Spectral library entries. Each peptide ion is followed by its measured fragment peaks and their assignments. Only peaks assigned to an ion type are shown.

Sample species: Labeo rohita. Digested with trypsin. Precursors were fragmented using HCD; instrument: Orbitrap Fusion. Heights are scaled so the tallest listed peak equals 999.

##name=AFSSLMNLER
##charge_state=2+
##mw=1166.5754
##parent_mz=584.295
1096.528 (23) = y_9, 949.468 (999) = y_8, 932.448 (42) = y_8-NH3, 931.458 (53) = y_8-H2O, 862.437 (312) = y_7, 775.406 (246) = y_6, 662.324 (499) = y_5, 645.299 (25) = y_5-NH3
540.253 (47) = y_9-NH3^2+, 531.285 (210) = y_4, 417.241 (50) = y_3, 375.163 (57) = b_4-H2O, 306.143 (58) = b_3, 304.159 (48) = y_2, 288.130 (28) = b_3-H2O, 235.105 (25) = internal-FS
228.133 (73) = internal-NL, 219.111 (252) = b_2, 207.111 (24) = internal-FS-CO, 191.116 (758) = a_2, 175.117 (119) = y_1, 120.080 (545) = imm F
Assignment confidence: 99%

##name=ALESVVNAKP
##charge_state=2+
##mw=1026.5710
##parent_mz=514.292
843.445 (268) = y_8, 825.435 (80) = y_8-H2O, 714.407 (166) = y_7, 696.398 (419) = y_7-H2O, 599.330 (80) = b_6, 528.307 (142) = y_5, 429.243 (87) = y_4, 314.181 (127) = internal-NAK
244.164 (313) = y_2, 185.127 (425) = b_2, 157.132 (999) = a_2, 116.070 (198) = y_1, 102.054 (127) = imm E
Assignment confidence: 99%

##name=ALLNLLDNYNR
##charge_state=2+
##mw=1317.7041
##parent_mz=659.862
1134.576 (306) = y_9, 1021.498 (645) = y_8, 907.453 (545) = y_7, 794.370 (999) = y_6, 681.291 (804) = y_5, 566.263 (324) = y_4, 395.227 (171) = b_4-NH3, 341.216 (239) = internal-LLN
298.207 (123) = b_3, 228.133 (321) = internal-LN, 200.137 (213) = internal-LN-CO, 185.127 (406) = b_2, 175.117 (217) = y_1, 157.132 (651) = a_2, 136.074 (329) = imm Y
Assignment confidence: 99%

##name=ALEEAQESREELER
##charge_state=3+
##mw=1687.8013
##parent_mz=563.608
809.379 (65) = y_13^2+, 752.839 (999) = y_12^2+, 744.342 (150) = y_12-H2O^2+ iso1, 743.834 (142) = y_12-H2O^2+, 688.319 (390) = y_11^2+, 623.799 (330) = y_10^2+, 588.281 (103) = y_9^2+, 524.254 (57) = y_8^2+
459.728 (64) = y_7^2+, 417.241 (64) = y_3, 185.127 (175) = b_2, 175.117 (161) = y_1, 157.132 (617) = a_2, 102.054 (51) = imm E, 101.070 (58) = imm Q
Assignment confidence: 99%